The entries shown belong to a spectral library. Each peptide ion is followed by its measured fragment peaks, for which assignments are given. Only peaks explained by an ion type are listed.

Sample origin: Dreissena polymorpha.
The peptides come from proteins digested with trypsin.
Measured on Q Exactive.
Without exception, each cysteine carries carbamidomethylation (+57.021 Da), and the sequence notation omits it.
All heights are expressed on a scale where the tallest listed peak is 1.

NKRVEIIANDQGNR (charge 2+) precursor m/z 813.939
175.118;0.187 [y1+] 226.118;0.067 [b2-NH3+] 272.135;0.050 [y2-NH3+] 382.219;0.046 [b3-NH3+] 399.245;0.138 [b3+] 456.230;0.050 [y4-H2O+] 457.213;0.070 [y4-NH3+] 474.241;0.966 [y4+] 627.360;0.080 [b5+] 692.871;0.045 [y12++]
774.354;0.180 [y7+] 804.934;0.150 [precursor-H2O++] 805.426;1.000 [precursor-NH3++] 853.528;0.068 [b7+] 887.439;0.070 [y8+] 1000.514;0.185 [y9+] 1129.560;0.157 [y10+] 1136.603;0.057 [b10-NH3+] 1153.631;0.915 [b10+] 1228.626;0.235 [y11+]
Match probability: 0.99

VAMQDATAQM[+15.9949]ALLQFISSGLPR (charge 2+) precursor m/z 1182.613
171.113;0.120 [b2+] 175.118;0.705 [y1+] 185.128;0.090 [internal-AL] 201.123;0.220 [internal-IS] 240.135;0.084 [internal-SGL-H2O] 244.091;0.095 [internal-QD] 258.146;0.082 [internal-SGL] 260.105;0.224 [internal-MQ] 272.171;0.811 [y2+] 301.152;0.080 [internal-TAQ]
315.128;0.080 [internal-QDA] 375.131;0.284 [internal-MQD] 442.276;0.240 [y4+] 446.171;0.239 [internal-AMQD] 460.220;0.069 [internal-QM[+15.9949]AL] 529.304;0.132 [y5+] 545.239;0.105 [b5+] 616.345;1.000 [y6+] 699.309;0.083 [b7-H2O+] 729.420;0.374 [y7+]
770.351;0.124 [b8-H2O+] 876.493;0.815 [y8+] 1004.555;0.915 [y9+] 1117.642;0.946 [y10+] 1230.729;0.651 [y11+] 1301.760;0.816 [y12+] 1384.802;0.535 [y13-CH4SO+] 1448.811;0.431 [y13+] 1576.862;0.523 [y14+] 1583.893;0.674 [y15-CH4SO+]
1647.877;0.396 [y15+] 1684.945;0.487 [y16-CH4SO+] 1748.906;0.308 [y16+] 1755.965;0.233 [y17-CH4SO+] 1819.972;0.123 [y17+]
Match probability: 0.90

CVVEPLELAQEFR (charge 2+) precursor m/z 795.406
120.081;0.154 [immonium F] 133.043;0.085 [a1+] 158.092;0.011 [y1-NH3+] 171.149;0.011 [internal-VV-CO] 175.119;0.096 [y1+] 183.149;0.102 [internal-PL-CO] 199.145;0.014 [internal-VV] 201.124;0.036 [internal-VE-CO] 211.145;0.064 [internal-PL] 229.118;0.046 [internal-VE]
232.111;0.859 [a2+] 243.133;0.014 [internal-LE] 260.106;0.622 [b2+] 313.186;0.013 [internal-LAQ] 322.188;0.095 [y2+] 331.178;0.060 [a3+] 340.186;0.042 [internal-EPL] 359.175;0.254 [b3+] 439.257;0.030 [internal-VEPL] 453.268;0.029 [internal-PLEL]
460.220;0.014 [a4+] 488.217;0.047 [b4+] 551.798;0.038 [y9++] 562.262;0.011 [y4-NH3+] 579.289;0.037 [y4+] 650.323;0.089 [y5+] 763.414;0.155 [y6+] 874.436;0.014 [y7-H2O+] 892.453;0.121 [y7+] 1005.532;0.055 [y8+]
1084.579;0.010 [y9-H2O+] 1085.571;0.037 [y9-NH3+] 1102.589;1.000 [y9+] 1231.632;0.286 [y10+] 1330.701;0.348 [y11+]
Match probability: 0.99

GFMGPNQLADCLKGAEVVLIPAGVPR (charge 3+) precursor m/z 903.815
197.128;0.015 [internal-VP] 205.098;0.078 [b2+] 212.103;0.046 [internal-PN] 226.119;0.014 [internal-PAG] 242.185;0.015 [internal-LK] 255.147;0.072 [y2-NH3+] 258.108;0.016 [internal-GAE] 269.125;0.015 [internal-GPN] 272.172;0.069 [y2+] 298.679;0.058 [y6++]
325.187;0.034 [internal-PAGV] 336.138;0.015 [b3+] 340.161;0.066 [internal-PNQ] 347.102;0.033 [internal-ADC] 357.178;0.034 [internal-GAEV] 386.205;0.015 [internal-KGAE] 389.149;0.013 [internal-DCL] 393.160;0.015 [b4+] 397.184;0.032 [internal-GPNQ] 400.164;0.015 [internal-MGPN]
428.259;0.039 [y4+] 482.268;0.014 [y5-NH3+] 499.296;0.041 [y5+] 524.283;0.013 [internal-PNQLA] 587.235;0.015 [b6-NH3+] 596.353;1.000 [y6+] 639.312;0.014 [internal-PNQLAD] 709.437;0.228 [y7+] 715.287;0.036 [b7-NH3+] 732.307;0.013 [b7+]
822.523;0.321 [y8+] 827.378;0.014 [b8-H2O+] 845.394;0.045 [b8+] 921.593;0.267 [y9+] 933.017;0.039 [y18++] 944.458;0.033 [b18++] 1020.665;0.126 [y10+] 1097.552;0.014 [b21-NH3++] 1149.696;0.124 [y11+] 1150.120;0.071 [y22-H2O++]
1159.125;0.030 [y22++] 1187.650;0.040 [y23++] 1188.158;0.070 [y23++ M+1] 1220.734;0.042 [y12+] 1253.166;0.013 [y24++] 1277.761;0.224 [y13+] 1405.855;0.082 [y14+] 1678.948;0.029 [y16+] 1865.028;0.016 [y18+]
Match probability: 0.99